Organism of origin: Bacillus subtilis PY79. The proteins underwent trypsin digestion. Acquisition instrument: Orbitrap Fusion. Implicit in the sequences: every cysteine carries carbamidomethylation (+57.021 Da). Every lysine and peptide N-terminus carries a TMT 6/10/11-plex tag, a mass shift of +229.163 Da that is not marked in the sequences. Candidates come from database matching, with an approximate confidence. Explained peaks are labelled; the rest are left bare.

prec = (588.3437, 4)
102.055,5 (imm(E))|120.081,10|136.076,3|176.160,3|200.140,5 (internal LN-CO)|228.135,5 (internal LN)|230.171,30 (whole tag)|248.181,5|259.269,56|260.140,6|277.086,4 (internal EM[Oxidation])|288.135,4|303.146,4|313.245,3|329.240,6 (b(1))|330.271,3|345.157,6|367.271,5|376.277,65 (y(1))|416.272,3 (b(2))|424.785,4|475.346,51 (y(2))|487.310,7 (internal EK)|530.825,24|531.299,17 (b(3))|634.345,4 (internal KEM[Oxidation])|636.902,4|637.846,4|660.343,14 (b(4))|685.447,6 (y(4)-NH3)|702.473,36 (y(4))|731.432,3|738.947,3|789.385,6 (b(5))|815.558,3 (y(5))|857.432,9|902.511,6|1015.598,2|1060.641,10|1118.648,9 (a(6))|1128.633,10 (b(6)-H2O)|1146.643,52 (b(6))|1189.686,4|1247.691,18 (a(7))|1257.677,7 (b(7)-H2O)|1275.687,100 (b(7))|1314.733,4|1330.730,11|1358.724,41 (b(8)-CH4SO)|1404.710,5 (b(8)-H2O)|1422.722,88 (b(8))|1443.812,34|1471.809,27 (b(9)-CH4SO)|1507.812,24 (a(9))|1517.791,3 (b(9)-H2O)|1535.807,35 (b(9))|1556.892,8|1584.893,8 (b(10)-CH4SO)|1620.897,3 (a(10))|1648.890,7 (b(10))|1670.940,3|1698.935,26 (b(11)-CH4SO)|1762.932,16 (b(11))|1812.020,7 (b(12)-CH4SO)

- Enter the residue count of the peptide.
  14 residues long.

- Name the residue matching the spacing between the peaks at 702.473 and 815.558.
  A difference of 113.085 is observed; it matches leucine or isoleucine (L/I), residue mass 113.084.

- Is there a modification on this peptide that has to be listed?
  Yep: oxidation on M8.

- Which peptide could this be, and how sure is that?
  VSDEEKEM[Oxidation]LLNLVK - 99%

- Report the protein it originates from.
  Spore coat protein W (cotW, Q08310), residues 42 to 55.

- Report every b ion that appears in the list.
  b1, b2, b3, b4, b5, b6, b7, b8, b9, b10 and b11.

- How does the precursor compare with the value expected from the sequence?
  m/z calculated: 588.3431. Resulting error: +1.0 ppm.